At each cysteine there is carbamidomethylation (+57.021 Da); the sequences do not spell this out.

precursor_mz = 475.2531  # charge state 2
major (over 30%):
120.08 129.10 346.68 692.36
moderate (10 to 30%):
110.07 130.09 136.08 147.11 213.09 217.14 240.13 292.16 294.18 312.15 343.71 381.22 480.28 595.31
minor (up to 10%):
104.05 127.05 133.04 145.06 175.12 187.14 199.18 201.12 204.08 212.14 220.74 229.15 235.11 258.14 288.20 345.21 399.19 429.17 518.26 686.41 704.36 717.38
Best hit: GSIPDVSFK 99%
Matched intensity: 70%; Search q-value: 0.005; Precursor neutral mass: 948.492 Da
Ions assigned: {"692.36": "y6", "346.68": "y6^2", "129.10": "y1-H2O", "120.08": "imm F", "240.13": "b3-H2O", "480.28": "y4", "147.11": "y1", "381.22": "y3", "213.09": "PD internal", "595.31": "y5", "294.18": "y2", "130.09": "y1-NH3", "312.15": "PDV internal", "235.11": "SF internal", "399.19": "PDVS internal", "145.06": "b2", "201.12": "SI internal", "258.14": "b3", "127.05": "b2-H2O"}

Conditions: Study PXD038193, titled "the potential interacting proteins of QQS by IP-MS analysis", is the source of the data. The sample comes from Arabidopsis thaliana. Recorded for this sample: material: anthers; time: flower stage 12-15; genotype: QQS overexpression (35S:QQS-Flag); extract: anti-FLAG immunoprecipitation. Digestion: trypsin. Instrument: LTQ (fragmentation by HCD).